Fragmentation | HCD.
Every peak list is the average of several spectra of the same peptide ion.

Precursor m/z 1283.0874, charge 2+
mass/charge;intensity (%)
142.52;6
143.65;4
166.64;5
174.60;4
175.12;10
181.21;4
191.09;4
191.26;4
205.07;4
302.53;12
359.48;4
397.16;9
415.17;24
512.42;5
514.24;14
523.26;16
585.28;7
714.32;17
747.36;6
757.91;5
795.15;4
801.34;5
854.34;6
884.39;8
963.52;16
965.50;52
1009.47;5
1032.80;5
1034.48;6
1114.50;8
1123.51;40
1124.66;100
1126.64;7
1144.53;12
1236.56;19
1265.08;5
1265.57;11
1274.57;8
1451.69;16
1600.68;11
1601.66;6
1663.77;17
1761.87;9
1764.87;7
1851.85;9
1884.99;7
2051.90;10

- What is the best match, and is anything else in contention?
  NYHVAESTPDSKPVMAAEDYANR 99%

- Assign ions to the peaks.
  175.12  y1
397.16  b3-H2O
415.17  b3
514.24  b4
523.26  y4
585.28  b5
714.32  b6
801.34  b7
884.39  b8-H2O
1114.50  b10
1144.53  y21 2+
1236.56  y11
1274.57  p-NH3 2+
1451.69  y13
1663.77  y15
1851.85  y17
2051.90  y19